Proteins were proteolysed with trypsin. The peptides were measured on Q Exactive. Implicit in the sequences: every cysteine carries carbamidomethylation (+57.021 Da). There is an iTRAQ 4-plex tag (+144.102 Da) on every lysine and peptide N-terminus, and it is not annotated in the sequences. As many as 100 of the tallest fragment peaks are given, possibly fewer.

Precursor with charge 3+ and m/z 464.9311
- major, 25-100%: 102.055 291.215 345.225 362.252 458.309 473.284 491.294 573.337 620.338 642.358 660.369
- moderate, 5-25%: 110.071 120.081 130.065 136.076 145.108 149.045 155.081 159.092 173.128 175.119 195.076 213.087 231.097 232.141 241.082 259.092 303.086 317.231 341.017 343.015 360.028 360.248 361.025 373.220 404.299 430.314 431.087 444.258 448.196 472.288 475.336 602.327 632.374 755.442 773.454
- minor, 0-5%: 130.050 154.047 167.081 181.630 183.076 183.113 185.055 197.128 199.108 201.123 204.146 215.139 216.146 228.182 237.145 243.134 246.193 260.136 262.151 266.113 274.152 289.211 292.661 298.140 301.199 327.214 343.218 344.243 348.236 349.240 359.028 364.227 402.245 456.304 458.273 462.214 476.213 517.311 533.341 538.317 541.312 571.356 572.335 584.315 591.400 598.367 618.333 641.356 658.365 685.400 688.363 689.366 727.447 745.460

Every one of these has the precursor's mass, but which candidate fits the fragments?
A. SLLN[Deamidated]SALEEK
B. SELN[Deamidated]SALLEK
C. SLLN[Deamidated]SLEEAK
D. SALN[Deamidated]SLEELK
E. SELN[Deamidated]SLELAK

The answer is C.

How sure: high, 99%
Assigned peaks: {"y1": 291.22, "y2": 362.25, "y2^2": 181.63, "y3": 491.29, "y4": 620.34, "b1": 232.14, "b2": 345.23, "b3": 458.31, "b4": 573.34, "b5": 660.37, "b6": 773.45, "y2-H2O": 344.24, "y3-H2O": 473.28, "y3-H2O^2": 237.15, "y4-H2O": 602.33, "b2-H2O": 327.21, "b5-H2O": 642.36, "b6-H2O": 755.44, "a1": 204.15, "a2": 317.23, "a3": 430.31, "a5": 632.37, "a6": 745.46, "int. SL-CO": 173.13, "int. SL-H2O": 183.11, "int. SL": 201.12, "int. LE-CO": 215.14, "int. EE-CO": 231.10, "int. EE-H2O": 241.08, "int. LE": 243.13, "int. EE": 259.09, "imm E": 102.06, "tag ion": 145.11}